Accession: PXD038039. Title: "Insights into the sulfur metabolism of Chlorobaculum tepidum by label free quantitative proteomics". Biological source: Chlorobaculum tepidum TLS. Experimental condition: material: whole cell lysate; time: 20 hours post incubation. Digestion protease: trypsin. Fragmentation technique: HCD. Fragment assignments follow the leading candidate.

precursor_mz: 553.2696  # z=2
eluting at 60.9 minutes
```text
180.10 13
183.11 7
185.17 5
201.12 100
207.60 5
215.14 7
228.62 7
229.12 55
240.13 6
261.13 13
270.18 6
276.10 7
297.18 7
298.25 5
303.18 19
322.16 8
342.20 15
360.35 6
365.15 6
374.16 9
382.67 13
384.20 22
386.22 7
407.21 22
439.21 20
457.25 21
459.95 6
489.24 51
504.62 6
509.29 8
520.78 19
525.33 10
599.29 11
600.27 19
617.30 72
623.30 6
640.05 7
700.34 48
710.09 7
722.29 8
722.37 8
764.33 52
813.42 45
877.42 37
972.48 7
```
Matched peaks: 303.18 [y3], 764.33 [y7], 382.67 [y7^2+], 877.42 [y8], 439.21 [y8^2+], 229.12 [b2], 342.20 [b3], 489.24 [b4], 617.30 [b5], 700.34 [y7-CH4SO], 374.16 [y7-NH3^2+], 813.42 [y8-CH4SO], 407.21 [y8-CH4SO^2+], 599.29 [b5-H2O], 600.27 [b5-NH3], 201.12 [a2], 261.13 [internal-LM(ox)], 276.10 [internal-M(ox)Q]
Peptide candidates:
1. DILM(ox)QGEGAR (99%)
Chemical formula: C44H76N14O17S; Error: +1.2 ppm; Backbone bonds with an ion: 5 of 9; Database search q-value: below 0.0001; From protein: Type III restriction enzyme, res subunit (CT1730, Q8KBQ4); Location: 933-942